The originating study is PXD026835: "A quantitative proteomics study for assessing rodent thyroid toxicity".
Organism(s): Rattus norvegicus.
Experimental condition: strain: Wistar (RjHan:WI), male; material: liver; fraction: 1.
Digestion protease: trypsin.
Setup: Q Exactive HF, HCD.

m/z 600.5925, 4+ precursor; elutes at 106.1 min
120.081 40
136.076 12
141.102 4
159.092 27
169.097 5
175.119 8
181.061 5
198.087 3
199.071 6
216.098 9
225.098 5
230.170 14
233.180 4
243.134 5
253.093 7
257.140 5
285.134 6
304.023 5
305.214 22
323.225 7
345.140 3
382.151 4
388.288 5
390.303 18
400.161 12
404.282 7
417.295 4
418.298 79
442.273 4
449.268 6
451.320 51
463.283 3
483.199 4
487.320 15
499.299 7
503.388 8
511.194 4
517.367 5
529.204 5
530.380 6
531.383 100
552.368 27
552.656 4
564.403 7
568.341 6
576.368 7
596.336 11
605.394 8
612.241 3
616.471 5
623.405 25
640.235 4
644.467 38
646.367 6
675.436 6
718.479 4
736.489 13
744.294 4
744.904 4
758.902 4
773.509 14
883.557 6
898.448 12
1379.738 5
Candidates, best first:
#1 [TMTpro]-LLLESQEFDHFLATK[TMTpro] | 99%
Modifications: a TMTpro tag on the N-terminus and a TMTpro tag on K15; Chemical formula: C99[13C]14H177N21[15N]4O31; Precursor mass error: +0.6 ppm; Intensity explained: 70%; Bonds covered: 10 of 14; Neutral mass: 2398.341 Da; Order not shown by the fragments: S5-D9
Identified fragments:
ion	m/z
y1	451.320
y2	552.368
y3	623.405
y4	736.489
y5	883.557
b1	418.298
b2	531.383
b3	644.467
b4	773.509
b9	1379.738
b10++	758.902
y3-H2O	605.394
y4-H2O	718.479
a1	390.303
a2	503.388
a3	616.471
prec-NH3++++	596.336
internal SQ-H2O	198.087
internal SQ	216.098
internal DH-CO	225.098
internal LE	243.134
internal DH	253.093
internal HF-CO	257.140
internal HF	285.134
internal ESQ	345.140
internal FDH	400.161
internal EFDH	529.204
immonium F	120.081
cleaved tag	305.214